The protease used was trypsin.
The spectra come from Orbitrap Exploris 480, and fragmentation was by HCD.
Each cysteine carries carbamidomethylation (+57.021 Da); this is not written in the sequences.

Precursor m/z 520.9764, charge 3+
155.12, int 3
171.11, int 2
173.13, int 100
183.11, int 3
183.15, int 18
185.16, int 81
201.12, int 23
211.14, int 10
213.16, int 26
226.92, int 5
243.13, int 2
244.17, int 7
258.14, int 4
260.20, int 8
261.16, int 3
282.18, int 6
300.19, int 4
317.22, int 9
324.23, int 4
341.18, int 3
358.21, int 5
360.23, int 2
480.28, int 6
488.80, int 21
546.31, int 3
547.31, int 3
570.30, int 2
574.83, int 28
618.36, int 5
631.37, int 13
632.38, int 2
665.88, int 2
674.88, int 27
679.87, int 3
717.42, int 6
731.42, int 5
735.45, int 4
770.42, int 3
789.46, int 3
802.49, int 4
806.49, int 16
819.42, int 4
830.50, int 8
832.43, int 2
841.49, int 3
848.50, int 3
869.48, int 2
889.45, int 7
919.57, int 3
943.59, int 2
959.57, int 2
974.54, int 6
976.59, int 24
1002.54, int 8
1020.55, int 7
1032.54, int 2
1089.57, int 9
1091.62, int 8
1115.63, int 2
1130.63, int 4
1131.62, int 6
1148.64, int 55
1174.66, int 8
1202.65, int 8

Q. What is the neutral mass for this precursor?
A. It is 1559.907 Da, since (m/z − 1.00728) × 3 gives that value.

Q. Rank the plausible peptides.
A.
* VLSIGDGIARVYGLK: 99%

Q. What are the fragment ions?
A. 171.11 internal IG; 173.13 internal LS-28; 183.11 internal LS-18; 185.16 a2; 201.12 internal LS; 213.16 b2; 258.14 internal SIG; 260.20 y2; 282.18 b3-18; 300.19 b3; 317.22 y3; 480.28 y4; 488.80 y9(2+); 546.31 y10(2+); 574.83 y11(2+); 631.37 y12(2+); 665.88 y13-18(2+); 674.88 y13(2+); 731.42 y14(2+); 735.45 y6; 789.46 y7-17; 806.49 y7; 919.57 y8; 959.57 y9-17; 976.59 y9; 1091.62 y10; 1130.63 y11-18; 1131.62 y11-17; 1148.64 y11